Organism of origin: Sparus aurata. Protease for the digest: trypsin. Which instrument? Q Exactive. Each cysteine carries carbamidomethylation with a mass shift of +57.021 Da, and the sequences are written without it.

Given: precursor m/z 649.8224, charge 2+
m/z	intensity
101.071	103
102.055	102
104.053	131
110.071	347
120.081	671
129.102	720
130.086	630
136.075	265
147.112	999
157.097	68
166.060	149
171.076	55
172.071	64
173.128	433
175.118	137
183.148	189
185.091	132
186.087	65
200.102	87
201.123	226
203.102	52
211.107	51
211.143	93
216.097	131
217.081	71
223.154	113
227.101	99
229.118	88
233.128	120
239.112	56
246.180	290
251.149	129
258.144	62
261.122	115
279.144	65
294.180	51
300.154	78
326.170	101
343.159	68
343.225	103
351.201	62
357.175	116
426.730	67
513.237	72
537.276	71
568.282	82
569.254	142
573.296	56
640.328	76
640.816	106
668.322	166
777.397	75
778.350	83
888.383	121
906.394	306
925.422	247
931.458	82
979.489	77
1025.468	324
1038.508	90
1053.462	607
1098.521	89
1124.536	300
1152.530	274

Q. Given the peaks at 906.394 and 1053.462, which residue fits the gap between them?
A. A difference of 147.068 is observed; it matches phenylalanine (F), residue mass 147.068.

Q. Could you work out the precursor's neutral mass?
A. Using (m/z − 1.00728) × 2, the mass is 1297.630 Da.

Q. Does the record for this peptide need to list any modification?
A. No, nothing to report.

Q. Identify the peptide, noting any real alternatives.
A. SLMDRESSFVK
Conf.: 99%

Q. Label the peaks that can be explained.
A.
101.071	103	?
102.055	102	imm. E
104.053	131	imm. M
110.071	347	?
120.081	671	imm. F
129.102	720	y1-H2O
130.086	630	y1-NH3
136.075	265	?
147.112	999	y1
157.097	68	?
166.060	149	?
171.076	55	?
172.071	64	?
173.128	433	a2
175.118	137	?
183.148	189	?
185.091	132	?
186.087	65	?
200.102	87	?
201.123	226	b2
203.102	52	?
211.107	51	?
211.143	93	?
216.097	131	?
217.081	71	int(ES)
223.154	113	?
227.101	99	?
229.118	88	?
233.128	120	?
239.112	56	?
246.180	290	y2
251.149	129	?
258.144	62	?
261.122	115	?
279.144	65	?
294.180	51	?
300.154	78	?
326.170	101	?
343.159	68	?
343.225	103	?
351.201	62	?
357.175	116	?
426.730	67	y7(2+)
513.237	72	?
537.276	71	?
568.282	82	?
569.254	142	?
573.296	56	?
640.328	76	?
640.816	106	p-H2O(2+)
668.322	166	?
777.397	75	?
778.350	83	?
888.383	121	b8-H2O
906.394	306	b8
925.422	247	?
931.458	82	?
979.489	77	?
1025.468	324	a9
1038.508	90	?
1053.462	607	b9
1098.521	89	y9
1124.536	300	a10
1152.530	274	b10

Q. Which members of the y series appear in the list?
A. y1, y2, y7 and y9.

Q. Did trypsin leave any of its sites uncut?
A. 1: after R5.

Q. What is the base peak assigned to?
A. At m/z 147.112 the ion is y1, which denotes the last residue (K), charge 1+.

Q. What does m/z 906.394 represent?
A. Peak at m/z 906.394, assigned b8: the first 8 residues (SLMDRESS), charge 1+.